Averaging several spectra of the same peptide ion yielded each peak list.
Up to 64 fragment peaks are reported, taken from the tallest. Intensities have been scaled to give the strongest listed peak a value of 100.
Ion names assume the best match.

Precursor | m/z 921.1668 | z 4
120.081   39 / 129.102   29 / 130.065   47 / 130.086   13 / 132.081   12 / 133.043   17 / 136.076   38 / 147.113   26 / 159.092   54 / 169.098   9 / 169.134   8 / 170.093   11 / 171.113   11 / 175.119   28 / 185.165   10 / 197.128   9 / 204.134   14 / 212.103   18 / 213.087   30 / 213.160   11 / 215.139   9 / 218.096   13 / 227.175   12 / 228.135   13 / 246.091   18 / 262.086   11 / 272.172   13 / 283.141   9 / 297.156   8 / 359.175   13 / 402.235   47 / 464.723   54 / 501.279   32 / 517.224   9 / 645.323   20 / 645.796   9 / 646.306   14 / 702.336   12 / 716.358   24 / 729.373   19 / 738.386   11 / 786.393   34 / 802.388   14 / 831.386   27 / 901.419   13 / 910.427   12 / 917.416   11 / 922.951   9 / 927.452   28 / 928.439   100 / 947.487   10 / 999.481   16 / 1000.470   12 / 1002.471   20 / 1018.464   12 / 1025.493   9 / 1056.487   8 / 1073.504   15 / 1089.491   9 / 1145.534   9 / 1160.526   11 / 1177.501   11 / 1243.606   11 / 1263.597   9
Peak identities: 147.113 -> y1 +K | 204.134 -> y2 +G | 402.235 -> y4 +PT | 645.323 -> y7 +GGE | 716.358 -> y8 +A | 831.386 -> y9 +N[+0.9840] | 928.439 -> y10 +P | 464.723 -> y10 2+ | 999.481 -> y11 +A | 517.224 -> b6 | 129.102 -> y1-H2O | 130.086 -> y1-NH3 | 910.427 -> y10-H2O | 169.098 -> internal AP | 213.087 -> internal PN[+0.9840] | 228.135 -> internal QV | 120.081 -> Imm-F | 133.043 -> Imm-C(cam) | 136.076 -> Imm-Y | 159.092 -> Imm-W | 1000.470 -> y11 iso1
Match: SSEGGVFNNAAQVWNHTFYWNC[+57.0215]LAPN[+0.9840]AGGEPTGK (probable)
PTMs: carbamidomethylation on C22 and deamidation on N26
Matched intensity: 50%
Cleavages seen: 9 of 33
Order taken from the database: S1-V6, F7-L23, G28-E30, P31-T32

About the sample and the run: The sample was prepared from Escherichia coli. MS2 fragmentation method: HCD.